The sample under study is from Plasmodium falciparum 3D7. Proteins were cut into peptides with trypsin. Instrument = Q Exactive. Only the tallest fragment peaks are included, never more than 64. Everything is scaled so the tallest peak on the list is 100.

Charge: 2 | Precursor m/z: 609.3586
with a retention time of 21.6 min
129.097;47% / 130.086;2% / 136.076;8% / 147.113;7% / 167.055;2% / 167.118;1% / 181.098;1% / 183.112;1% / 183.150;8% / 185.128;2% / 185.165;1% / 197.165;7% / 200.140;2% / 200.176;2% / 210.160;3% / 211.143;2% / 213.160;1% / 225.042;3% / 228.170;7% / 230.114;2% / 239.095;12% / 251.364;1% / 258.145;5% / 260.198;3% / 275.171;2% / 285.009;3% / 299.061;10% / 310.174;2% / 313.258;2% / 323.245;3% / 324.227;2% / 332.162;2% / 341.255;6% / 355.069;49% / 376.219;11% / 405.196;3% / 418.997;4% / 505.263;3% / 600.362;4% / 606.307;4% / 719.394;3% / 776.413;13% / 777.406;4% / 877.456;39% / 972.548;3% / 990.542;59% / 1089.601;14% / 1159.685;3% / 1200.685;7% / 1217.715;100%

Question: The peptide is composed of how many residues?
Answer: Length: 11 residues.

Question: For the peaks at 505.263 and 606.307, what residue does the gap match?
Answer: Observed difference: 101.044. Matching residue: threonine (T). Residue mass: 101.048.

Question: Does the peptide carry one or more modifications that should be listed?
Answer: No, none to report.

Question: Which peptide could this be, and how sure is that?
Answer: KVITGLTETQK (confident, 99%)

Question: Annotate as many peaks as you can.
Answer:
prec+: 1217.72
y9+: 990.54
y8+: 877.46
y10+: 1089.60
y7+: 776.41
y3+: 376.22
y1+: 147.11
b2+: 228.17
b3+: 341.26
y2-NH3+: 258.15
y5+: 606.31
prec-H2O++: 600.36
b2-H2O+: 210.16
b3-H2O+: 323.25
y4+: 505.26
y9-H2O+: 972.55
y6+: 719.39
a2+: 200.18
b2-NH3+: 211.14
a3+: 313.26
y1-NH3+: 130.09
y2+: 275.17
b3-NH3+: 324.23
internal TQ: 230.11
internal VI-CO: 185.17
internal VI: 213.16

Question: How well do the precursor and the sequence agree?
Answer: Using the theoretical m/z of 609.3586, one obtains an error of 0.0 ppm.

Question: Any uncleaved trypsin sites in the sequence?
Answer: Yes: after K1 (1 in all).